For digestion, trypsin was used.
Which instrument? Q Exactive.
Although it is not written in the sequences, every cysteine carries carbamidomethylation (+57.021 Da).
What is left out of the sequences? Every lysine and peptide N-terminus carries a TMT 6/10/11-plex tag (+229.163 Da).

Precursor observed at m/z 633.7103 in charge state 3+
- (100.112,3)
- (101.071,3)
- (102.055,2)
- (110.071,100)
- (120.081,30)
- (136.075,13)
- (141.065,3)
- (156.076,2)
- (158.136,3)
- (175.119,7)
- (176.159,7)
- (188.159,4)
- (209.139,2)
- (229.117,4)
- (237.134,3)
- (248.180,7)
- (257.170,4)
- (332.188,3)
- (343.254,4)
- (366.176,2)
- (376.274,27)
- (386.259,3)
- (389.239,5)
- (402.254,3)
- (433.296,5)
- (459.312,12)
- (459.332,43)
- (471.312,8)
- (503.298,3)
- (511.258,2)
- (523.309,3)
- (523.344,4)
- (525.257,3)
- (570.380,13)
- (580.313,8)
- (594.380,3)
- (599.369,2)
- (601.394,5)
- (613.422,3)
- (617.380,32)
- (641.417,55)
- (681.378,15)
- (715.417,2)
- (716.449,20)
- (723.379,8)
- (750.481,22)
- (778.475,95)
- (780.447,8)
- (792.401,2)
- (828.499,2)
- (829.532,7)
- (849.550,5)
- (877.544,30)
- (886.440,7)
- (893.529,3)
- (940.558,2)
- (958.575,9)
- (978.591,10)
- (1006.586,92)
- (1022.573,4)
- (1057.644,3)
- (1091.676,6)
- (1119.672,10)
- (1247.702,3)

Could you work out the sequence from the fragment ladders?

For the precursor at m/z 633.7103 in charge state 3+, the neutral mass is 1898.109 Da.

y series, reading in from the C-terminus, initial value water plus a proton (19.018):
y1 376.274: +357.256 = K(+229.16)
y2 523.309: +147.035 = M(+15.99)
y4 681.378: +158.069 = a gap consistent with A + S, or G + T
y5 780.447: +99.069 = V
y6 893.529: +113.082 = L/I
y7 1022.573: +129.044 = E
From: last y ion; to: whole peptide (MH+); difference: 876.54 = a stretch that the mass alone does not identify

Beginning at a proton (1.007), read the b ions from the N-terminus:
b1 343.254: +342.247 = L/I with the terminal +229.16
b2 471.312: +128.058 = Q
b3 570.380: +99.068 = V
b4 641.417: +71.037 = A
b5 778.475: +137.058 = H
b6 877.544: +99.069 = V
b7 1006.586: +129.042 = E
b8 1119.672: +113.086 = L/I

These steps get as far as LQVAHVELV[gap 158.069]M[Oxidation]K, leaving the gaps open. Each L may be isoleucine.

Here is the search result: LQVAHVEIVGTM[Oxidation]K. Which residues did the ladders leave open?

GT accounts for the 158.069 gap (calc. 158.069).
The peptide's calculated mass is 1898.106 Da.

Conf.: very high
Peak labels: immonium Q (101.071), immonium E (102.055), immonium H (110.071), HV-CO internal (209.139), VE internal (229.117), HV internal (237.134), y4-H2O^2+ (332.188), b1 (343.254), HVE internal (366.176), y1 (376.274), y2-CH4SO (459.312), b2 (471.312), y2 (523.309), b3 (570.380), a4 (613.422), y4-CH4SO (617.380), b4 (641.417), y4 (681.378), y5-CH4SO (716.449), a5 (750.481), b5 (778.475), y5 (780.447), y6-CH4SO (829.532), a6 (849.550), b6 (877.544), y6 (893.529), y7-CH4SO (958.575), a7 (978.591), b7 (1006.586), y7 (1022.573), y8-CH4SO (1057.644), a8 (1091.676), b8 (1119.672)